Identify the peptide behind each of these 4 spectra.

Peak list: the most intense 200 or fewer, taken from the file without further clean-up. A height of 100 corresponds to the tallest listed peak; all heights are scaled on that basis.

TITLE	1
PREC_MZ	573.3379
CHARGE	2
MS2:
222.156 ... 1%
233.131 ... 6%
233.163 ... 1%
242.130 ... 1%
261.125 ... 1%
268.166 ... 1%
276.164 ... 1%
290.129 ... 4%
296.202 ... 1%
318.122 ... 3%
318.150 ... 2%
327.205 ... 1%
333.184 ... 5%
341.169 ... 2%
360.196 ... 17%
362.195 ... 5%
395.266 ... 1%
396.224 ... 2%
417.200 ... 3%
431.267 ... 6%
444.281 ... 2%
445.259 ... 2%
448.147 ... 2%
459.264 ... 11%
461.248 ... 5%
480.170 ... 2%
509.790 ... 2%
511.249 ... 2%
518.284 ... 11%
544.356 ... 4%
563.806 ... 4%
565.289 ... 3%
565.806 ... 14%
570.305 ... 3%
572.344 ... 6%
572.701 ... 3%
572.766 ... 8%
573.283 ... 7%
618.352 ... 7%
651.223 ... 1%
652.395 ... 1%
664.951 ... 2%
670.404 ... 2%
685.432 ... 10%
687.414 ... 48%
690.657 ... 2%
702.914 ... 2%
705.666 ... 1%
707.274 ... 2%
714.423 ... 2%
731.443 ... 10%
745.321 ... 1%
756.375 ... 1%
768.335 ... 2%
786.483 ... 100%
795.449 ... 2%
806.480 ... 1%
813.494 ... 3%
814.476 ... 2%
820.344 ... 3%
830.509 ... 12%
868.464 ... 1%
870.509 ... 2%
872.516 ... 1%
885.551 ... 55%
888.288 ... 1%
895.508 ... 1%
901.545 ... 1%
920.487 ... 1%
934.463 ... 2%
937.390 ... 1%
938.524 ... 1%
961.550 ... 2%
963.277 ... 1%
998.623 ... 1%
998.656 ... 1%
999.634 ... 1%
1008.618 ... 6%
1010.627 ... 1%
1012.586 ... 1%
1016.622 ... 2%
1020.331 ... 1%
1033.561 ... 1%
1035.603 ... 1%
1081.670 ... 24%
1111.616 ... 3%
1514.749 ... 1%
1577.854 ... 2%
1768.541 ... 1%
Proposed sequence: M[Oxidation]LVVLLQGTR
Estimated confidence: 99%
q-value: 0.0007
Peak annotations:
y7: 786.483
y8: 885.551
y6: 687.414
b3: 360.196
b4: 459.264
b6: 685.432
a4: 431.267
a2: 233.131
y4: 461.248
y3: 333.184
b7: 813.494
b8: 870.509
b2: 261.125
b4-CH4SO: 395.266
y2: 276.164
y9 M+1: 999.634
y9: 998.623

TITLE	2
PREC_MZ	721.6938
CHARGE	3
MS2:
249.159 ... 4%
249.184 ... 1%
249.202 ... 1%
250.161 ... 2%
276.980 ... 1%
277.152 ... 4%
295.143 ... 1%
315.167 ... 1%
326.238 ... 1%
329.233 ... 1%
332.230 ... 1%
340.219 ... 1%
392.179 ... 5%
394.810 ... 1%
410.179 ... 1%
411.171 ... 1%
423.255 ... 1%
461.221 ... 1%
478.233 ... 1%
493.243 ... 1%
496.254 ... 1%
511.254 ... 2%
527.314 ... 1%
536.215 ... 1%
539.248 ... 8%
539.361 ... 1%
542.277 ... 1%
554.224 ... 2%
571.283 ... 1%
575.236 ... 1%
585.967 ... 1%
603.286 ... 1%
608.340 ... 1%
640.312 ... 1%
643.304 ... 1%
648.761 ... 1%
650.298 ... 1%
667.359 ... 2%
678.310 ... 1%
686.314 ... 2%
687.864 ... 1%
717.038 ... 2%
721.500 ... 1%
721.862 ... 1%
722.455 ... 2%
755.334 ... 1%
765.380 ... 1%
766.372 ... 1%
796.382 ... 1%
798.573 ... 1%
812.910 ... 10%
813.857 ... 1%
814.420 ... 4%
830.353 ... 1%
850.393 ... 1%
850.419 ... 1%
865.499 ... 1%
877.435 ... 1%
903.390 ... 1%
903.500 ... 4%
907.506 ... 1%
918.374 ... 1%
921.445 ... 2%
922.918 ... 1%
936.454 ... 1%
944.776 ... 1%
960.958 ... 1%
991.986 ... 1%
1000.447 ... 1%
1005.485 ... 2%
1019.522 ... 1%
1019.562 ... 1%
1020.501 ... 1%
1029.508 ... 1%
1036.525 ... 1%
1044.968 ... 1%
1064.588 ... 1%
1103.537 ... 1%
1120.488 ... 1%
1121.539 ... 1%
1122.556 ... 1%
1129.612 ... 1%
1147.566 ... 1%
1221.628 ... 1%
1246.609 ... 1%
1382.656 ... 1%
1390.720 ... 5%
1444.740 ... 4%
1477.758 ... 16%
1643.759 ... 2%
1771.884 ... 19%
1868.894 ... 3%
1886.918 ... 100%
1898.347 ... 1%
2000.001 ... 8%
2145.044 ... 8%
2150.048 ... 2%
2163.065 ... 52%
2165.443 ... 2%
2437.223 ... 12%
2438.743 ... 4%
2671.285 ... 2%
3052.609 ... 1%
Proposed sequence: YLDFFSGIVTVSVGHC[Carbamidomethyl]HPK
Estimated confidence: 90%
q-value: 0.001; Protein's organism: Mus musculus
Peak annotations:
y17: 1886.918
parent: 2163.065
y16: 1771.884
y14: 1477.758
y15 2+: 812.910
y18: 2000.001
b4: 539.248
b3: 392.179
y13: 1390.720
b2: 277.152
a2: 249.159
y17-H2O: 1868.894
y12 2+: 667.359
a4: 511.254
y8: 921.445
b5: 686.314
b6-H2O: 755.334
y18-NH3 2+: 991.986
y10-H2O: 1103.537
y5: 678.310
y10: 1121.539
internal FF: 295.143
y16-H2O 2+: 877.435
y9: 1020.501
y8 2+: 461.221

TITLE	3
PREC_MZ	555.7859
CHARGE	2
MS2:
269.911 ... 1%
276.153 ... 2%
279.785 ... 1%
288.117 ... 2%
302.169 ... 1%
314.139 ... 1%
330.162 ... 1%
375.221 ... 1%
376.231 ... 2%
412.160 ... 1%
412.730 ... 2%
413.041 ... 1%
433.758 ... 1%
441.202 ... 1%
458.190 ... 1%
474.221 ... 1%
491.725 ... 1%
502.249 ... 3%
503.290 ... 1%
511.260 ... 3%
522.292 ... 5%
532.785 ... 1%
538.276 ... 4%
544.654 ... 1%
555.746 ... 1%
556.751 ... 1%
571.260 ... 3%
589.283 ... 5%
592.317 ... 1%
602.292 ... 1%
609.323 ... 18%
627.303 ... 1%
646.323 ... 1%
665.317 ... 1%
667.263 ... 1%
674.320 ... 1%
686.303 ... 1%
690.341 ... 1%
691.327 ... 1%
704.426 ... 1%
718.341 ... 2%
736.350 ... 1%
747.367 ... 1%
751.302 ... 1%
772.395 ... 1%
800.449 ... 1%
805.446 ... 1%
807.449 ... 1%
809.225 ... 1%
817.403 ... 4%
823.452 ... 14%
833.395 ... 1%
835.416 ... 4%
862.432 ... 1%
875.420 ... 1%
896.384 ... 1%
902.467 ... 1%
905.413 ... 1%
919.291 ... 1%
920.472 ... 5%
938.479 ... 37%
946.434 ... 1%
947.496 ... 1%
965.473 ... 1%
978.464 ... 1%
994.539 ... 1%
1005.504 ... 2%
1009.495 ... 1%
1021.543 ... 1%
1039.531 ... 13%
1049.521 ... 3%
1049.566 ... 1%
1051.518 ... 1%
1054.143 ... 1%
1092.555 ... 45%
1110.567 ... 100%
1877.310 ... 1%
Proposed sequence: ASEITYAEVK
Estimated confidence: 85%
Also possible: ASEITYAVEK (5%)
The peaks leave doubt about the order of one residue pair.
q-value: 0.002
Peak annotations, taking the likeliest candidate:
parent: 1110.567
y5: 609.323
y7: 823.452
y9: 1039.531
b5: 502.249
y9-H2O 2+: 511.260
b7-H2O: 718.341
b3: 288.117
y3: 375.221
b6: 665.317
b7: 736.350
y7-H2O: 805.446

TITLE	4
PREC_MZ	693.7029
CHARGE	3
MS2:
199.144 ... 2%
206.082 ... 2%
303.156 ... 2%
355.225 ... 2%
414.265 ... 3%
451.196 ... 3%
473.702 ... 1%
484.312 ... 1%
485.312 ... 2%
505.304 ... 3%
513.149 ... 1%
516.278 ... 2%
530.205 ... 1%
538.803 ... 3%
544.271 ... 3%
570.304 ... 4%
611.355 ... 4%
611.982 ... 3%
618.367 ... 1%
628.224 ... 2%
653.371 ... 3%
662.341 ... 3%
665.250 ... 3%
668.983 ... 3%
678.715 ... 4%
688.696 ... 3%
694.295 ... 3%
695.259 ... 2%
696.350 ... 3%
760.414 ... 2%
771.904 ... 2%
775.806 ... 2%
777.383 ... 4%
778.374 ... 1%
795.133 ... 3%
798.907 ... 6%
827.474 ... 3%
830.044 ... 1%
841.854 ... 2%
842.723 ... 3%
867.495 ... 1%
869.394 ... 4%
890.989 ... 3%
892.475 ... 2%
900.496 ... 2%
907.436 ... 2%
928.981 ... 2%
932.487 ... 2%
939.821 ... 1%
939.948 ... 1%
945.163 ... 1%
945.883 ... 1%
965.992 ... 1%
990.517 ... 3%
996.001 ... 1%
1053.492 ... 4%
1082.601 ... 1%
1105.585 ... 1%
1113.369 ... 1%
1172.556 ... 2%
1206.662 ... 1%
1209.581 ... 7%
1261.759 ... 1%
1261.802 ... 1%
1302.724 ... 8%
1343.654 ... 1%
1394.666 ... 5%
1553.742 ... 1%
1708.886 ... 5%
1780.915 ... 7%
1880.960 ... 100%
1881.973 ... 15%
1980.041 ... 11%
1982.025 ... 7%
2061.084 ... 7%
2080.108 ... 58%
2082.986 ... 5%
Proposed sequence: VVTALC[Carbamidomethyl]LLRFEFSPDPSK
Estimated confidence: 90%
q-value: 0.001; Protein's organism: Mus musculus
Peak annotations:
y16: 1880.960
y16 M+1: 1881.973
y17: 1980.041
b11: 1302.724
y10: 1209.581
y14: 1708.886
y9: 1053.492
y7: 777.383
b9-NH3 2+: 505.304
y17 2+: 990.517
b2: 199.144
y16-NH3 2+: 932.487
b13-NH3 2+: 760.414
b5: 484.312

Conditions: Derived from Mus musculus. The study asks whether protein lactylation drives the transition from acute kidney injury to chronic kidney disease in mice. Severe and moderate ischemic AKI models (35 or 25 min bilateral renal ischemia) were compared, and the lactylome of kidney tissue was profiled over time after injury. Cleavage enzyme: trypsin. Run on timsTOF Pro. The software merged each recognised isotope cluster into one peak at charge 1.